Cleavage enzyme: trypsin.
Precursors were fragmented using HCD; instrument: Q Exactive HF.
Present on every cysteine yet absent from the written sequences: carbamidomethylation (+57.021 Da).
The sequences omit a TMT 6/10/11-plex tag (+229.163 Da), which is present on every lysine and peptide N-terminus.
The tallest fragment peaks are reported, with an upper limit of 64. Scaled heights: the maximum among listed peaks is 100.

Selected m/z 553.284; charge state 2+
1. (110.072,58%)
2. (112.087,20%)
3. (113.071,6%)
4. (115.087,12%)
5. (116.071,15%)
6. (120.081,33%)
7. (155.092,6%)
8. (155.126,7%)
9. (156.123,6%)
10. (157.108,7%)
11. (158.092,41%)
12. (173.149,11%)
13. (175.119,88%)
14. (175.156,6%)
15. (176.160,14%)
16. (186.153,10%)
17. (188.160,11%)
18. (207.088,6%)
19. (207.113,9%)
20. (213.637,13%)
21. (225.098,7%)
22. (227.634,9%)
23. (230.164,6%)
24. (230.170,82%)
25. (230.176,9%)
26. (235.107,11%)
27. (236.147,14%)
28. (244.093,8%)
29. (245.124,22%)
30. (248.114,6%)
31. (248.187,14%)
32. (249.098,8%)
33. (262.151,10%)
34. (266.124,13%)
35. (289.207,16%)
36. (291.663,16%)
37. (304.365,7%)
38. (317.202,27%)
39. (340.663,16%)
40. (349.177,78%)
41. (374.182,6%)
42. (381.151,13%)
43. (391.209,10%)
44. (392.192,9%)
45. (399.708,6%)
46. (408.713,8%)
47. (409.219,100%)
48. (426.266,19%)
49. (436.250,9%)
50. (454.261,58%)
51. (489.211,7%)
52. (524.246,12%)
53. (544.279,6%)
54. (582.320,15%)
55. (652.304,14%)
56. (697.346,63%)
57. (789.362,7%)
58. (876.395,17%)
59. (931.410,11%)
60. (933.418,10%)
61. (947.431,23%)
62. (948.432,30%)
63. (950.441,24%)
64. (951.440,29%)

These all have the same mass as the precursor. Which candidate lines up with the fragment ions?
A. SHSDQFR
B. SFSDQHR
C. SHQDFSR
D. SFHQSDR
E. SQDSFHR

Candidate C, SHQDFSR.

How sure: 0.99
Marked peaks:
Imm-H	110.072
Imm-R-NH3	112.087
Imm-F	120.081
y1-H2O	157.108
y1-NH3	158.092
y1	175.119
int(FS-CO)	207.113
intact tag	230.170
int(FS)	235.107
int(QD)	244.093
y2-NH3	245.124
y2	262.151
int(HQ)	266.124
a1	289.207
b1	317.202
b4-NH3^2	340.663
b4^2	349.177
int(HQD)	381.151
y3-H2O	391.209
y3-NH3	392.192
y3	409.219
a2	426.266
b2-H2O	436.250
b2	454.261
y4	524.246
precursor-H2O^2	544.279
b3	582.320
y5	652.304
b4	697.346
y6	789.362